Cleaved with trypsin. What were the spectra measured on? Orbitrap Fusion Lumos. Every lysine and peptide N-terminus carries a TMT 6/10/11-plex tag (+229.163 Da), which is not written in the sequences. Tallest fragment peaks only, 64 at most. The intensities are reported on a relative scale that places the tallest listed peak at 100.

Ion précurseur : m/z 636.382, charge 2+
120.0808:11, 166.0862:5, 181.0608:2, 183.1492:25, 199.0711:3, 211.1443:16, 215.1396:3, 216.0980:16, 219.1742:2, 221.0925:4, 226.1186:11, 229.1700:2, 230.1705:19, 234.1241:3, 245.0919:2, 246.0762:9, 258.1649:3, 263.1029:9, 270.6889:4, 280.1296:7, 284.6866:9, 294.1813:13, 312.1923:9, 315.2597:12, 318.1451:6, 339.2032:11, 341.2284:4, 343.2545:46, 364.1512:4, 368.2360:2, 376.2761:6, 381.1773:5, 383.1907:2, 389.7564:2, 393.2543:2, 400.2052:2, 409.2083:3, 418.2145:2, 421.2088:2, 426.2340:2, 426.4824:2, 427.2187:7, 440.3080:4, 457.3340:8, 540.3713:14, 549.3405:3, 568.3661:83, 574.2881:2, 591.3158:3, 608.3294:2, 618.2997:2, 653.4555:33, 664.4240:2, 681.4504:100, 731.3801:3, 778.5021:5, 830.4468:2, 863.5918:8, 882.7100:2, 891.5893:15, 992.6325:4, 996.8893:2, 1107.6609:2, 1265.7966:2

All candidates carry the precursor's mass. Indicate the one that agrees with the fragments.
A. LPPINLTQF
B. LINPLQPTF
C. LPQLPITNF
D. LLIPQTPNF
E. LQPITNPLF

The answer is C.

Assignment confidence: high
Peaks accounted for:
120.0808 Imm-F
166.0862 y1
183.1492 int LP-CO
211.1443 int LP
215.1396 int IT
216.0980 int TN
226.1186 int PQ
230.1705 cleaved tag
263.1029 y2-NH3
280.1296 y2
294.1813 int PIT-H2O
312.1923 int PIT
315.2597 a1
339.2032 int PQL
343.2545 b1
364.1512 y3-NH3
381.1773 y3
426.2340 int PITN
440.3080 b2
540.3713 a3
549.3405 int PQLPI
568.3661 b3
574.2881 y5-NH3
591.3158 y5
653.4555 a4
664.4240 b4-NH3
681.4504 b4
778.5021 b5
863.5918 a6
891.5893 b6
992.6325 b7